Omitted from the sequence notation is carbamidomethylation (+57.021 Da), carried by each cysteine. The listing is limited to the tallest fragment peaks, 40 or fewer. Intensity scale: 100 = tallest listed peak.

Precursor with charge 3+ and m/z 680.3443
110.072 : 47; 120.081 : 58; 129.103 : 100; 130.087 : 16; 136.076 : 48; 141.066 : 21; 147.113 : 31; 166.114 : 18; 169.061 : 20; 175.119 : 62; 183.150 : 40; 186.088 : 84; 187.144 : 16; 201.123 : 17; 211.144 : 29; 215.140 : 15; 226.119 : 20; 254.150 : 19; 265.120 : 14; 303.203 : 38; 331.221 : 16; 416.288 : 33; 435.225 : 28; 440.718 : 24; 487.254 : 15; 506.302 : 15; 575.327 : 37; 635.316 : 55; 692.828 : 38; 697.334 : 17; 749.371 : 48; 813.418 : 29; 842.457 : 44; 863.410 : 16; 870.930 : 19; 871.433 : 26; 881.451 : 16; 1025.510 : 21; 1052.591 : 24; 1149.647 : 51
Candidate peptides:
  ANLDKLDIFEGAEYERR | 0.99
Mods: none
Elemental formula: C89H139N25O30
Precursor mass error: -0.4 ppm
Intensity explained: 44%
Backbone bonds with an ion: 9 of 16
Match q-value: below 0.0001
Taxon: Neurospora crassa
Order not shown by the fragments: A1-N2, I8-E10, G11-E15
Fragment assignments:
  186.088 b2
  175.119 y1
  120.081 Imm-F
  635.316 y10 2+
  749.371 y12 2+
  136.076 Imm-Y
  692.828 y11 2+
  813.418 y13 2+
  871.433 y14 2+ M+1
  440.718 y7 2+
  169.061 b2-NH3
  870.930 y14 2+
  166.114 y2 2+
  331.221 y2
  863.410 y7-NH3

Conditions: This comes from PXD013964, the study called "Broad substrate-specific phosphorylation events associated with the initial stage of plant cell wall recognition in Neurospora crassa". Sampled organism(s): Neurospora crassa. The digest was prepared with trypsin. Spectra from Q Exactive.